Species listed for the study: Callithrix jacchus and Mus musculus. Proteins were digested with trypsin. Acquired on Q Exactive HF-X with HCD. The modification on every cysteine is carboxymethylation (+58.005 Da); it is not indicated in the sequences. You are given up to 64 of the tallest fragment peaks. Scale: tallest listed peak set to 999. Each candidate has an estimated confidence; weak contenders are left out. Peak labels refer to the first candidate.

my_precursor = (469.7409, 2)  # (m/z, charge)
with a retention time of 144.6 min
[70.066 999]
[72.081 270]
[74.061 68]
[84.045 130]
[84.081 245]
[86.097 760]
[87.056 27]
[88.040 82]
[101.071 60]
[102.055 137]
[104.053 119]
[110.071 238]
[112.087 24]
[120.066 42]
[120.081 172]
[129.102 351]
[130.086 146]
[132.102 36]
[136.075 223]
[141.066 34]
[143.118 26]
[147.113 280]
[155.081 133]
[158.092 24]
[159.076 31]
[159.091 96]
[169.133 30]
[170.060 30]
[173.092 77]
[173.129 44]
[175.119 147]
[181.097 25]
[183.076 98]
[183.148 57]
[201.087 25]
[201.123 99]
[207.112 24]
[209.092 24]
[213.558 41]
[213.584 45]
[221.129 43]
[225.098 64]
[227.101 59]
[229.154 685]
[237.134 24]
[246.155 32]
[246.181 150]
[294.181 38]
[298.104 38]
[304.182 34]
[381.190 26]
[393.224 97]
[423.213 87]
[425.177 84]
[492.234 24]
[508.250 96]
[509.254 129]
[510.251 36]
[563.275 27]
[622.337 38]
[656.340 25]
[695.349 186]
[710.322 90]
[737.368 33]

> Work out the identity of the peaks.
132.102 (y(1) +I) | 229.154 (y(2) +P) | 423.213 (b(3) +WVH) | 510.251 (b(4) +S) | 710.322 (b(6) +AE) | 492.234 (b(4)-H2O) | 563.275 (b(5)-H2O) | 141.066 (internal-SA-H2O) | 159.076 (internal-SA) | 173.092 (internal-AE-CO) | 183.076 (internal-AE-H2O) | 201.087 (internal-AE) | 209.092 (internal-EP-H2O) | 225.098 (internal-HS) | 227.101 (internal-EP) | 237.134 (internal-VH) | 425.177 (internal-HSAE) | 70.066 (Imm-P) | 72.081 (Imm-V) | 84.045 (Imm-E-H2O) | 86.097 (Imm-L/I) | 102.055 (Imm-E) | 110.071 (Imm-H) | 159.091 (Imm-W)

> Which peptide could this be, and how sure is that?
WVHSAEPI
ID confidence: 90%